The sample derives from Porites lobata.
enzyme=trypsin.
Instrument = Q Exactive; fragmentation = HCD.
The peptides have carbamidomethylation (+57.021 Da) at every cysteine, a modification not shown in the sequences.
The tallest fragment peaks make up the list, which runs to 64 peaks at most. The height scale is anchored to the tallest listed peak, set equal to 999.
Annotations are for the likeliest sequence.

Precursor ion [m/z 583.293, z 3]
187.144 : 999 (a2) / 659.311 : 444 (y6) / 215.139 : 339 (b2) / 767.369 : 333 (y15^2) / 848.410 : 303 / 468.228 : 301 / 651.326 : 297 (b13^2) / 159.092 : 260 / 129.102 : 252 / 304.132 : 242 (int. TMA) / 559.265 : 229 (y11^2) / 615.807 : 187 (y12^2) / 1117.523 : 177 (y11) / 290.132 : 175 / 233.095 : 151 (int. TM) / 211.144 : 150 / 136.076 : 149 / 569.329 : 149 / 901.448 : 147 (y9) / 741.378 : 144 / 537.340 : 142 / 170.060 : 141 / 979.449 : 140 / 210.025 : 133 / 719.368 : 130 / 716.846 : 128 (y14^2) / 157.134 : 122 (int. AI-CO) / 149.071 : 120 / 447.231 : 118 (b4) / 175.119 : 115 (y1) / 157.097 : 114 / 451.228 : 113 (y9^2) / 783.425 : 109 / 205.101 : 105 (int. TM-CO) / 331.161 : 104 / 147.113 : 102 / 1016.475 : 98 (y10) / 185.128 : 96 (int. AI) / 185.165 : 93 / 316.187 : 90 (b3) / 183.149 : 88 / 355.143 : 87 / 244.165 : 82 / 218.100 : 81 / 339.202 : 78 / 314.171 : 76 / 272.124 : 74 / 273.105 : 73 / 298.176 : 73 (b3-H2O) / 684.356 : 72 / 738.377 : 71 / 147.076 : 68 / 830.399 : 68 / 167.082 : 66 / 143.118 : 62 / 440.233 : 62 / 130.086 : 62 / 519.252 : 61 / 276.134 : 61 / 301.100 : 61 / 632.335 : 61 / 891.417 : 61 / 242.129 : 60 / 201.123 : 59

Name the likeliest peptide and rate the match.
1. TLTMAITDGGKPDNTGR | high

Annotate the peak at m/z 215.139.
The identity of the m/z 215.139 peak is b2: the first 2 residues (TL), charge 1+.

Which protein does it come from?
Alanine--tRNA ligase (PLOB_00031573, A0ABN8P182), residues 337 to 353.